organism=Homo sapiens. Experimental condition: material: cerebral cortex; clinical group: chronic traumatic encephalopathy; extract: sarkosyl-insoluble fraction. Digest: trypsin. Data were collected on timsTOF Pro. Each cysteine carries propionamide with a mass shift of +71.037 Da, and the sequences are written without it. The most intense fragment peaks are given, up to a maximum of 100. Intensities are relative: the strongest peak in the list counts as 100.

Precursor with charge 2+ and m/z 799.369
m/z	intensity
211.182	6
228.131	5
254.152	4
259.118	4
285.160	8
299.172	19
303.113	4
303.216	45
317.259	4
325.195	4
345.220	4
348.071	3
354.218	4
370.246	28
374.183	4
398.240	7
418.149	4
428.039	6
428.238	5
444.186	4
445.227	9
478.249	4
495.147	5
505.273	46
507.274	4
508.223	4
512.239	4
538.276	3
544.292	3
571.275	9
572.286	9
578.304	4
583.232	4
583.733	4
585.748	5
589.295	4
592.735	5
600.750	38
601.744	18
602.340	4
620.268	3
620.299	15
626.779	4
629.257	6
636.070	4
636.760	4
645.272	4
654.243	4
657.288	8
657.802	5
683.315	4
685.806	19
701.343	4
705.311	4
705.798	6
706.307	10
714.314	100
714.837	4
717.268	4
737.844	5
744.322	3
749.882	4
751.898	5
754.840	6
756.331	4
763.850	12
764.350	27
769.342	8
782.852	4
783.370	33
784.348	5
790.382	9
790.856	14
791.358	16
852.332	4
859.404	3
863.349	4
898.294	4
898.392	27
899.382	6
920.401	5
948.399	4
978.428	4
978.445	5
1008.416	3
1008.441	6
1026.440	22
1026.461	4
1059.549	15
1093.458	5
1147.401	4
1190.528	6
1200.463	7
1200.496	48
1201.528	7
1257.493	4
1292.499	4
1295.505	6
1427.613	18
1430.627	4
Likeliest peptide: AVGGICQDYDSDKR
Assignment confidence: 0.99
Alternative assignments: none found
PTMs: only the fixed ones | Explained intensity: 59% | Bond coverage: 11 of 13 | Species: Homo sapiens | Neutral mass: 1596.723 Da | Residues the ladder does not order: S11-D12, K13-R14
Labelled peaks:
228.131: b3
285.160: b4
303.113: CQ internal
303.216: y2
370.246: a5
398.240: b5
505.273: y4
544.292: a6
572.286: b6
600.750: y9++
620.299: y5
657.288: y10++
683.315: b7-NH3
685.806: y11++
705.311: y12-H2O++
705.798: y12-NH3++
714.314: y12++
754.840: y13-H2O++
763.850: y13++
783.370: y6
790.856: precursor-NH3++
791.358: precursor-NH3++ isotope
898.392: y7
978.428: b9
1008.441: y8-H2O
1026.440: y8
1093.458: b10
1200.496: y9
1295.505: b12
1427.613: y12